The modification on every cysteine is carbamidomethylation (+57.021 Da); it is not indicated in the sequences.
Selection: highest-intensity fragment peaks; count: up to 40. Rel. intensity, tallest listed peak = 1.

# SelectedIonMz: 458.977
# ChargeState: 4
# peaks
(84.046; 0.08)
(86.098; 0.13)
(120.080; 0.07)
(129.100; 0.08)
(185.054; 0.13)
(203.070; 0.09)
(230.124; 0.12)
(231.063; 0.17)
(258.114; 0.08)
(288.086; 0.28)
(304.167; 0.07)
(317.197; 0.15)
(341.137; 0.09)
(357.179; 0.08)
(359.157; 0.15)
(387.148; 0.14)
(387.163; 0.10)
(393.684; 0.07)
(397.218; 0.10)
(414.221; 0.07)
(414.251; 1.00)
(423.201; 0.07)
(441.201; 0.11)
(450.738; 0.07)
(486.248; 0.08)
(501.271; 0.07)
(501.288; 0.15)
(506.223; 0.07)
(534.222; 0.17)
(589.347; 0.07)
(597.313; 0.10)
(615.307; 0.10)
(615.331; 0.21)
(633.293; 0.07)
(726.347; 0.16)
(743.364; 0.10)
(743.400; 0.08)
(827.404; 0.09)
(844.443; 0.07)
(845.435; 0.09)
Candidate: DDGVFVQEVTQNSPAAR - 0.99
Modified residues: none; Elemental formula: C77H121N23O29; Theoretical neutral mass: 1831.8701 Da; Share of listed intensity explained: 66%; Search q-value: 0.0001; Protein's organism: Homo sapiens
Fragment matches: {"Imm-E-H2O": 84.046, "Imm-F": 120.080, "a2": 203.070, "b2": 231.063, "b3": 288.086, "int. GVF": 304.167, "y3": 317.197, "int. VQE": 357.179, "a4": 359.157, "b4": 387.148, "y4-NH3": 397.218, "y4": 414.251, "y5": 501.271, "b5": 534.222, "y6-H2O": 597.313, "y6": 615.331, "b6": 633.293, "y7-NH3": 726.347, "y7": 743.400, "y8-NH3": 827.404, "y8": 844.443}

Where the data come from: Species: Homo sapiens. Digest: trypsin. Instrument | TripleTOF 5600.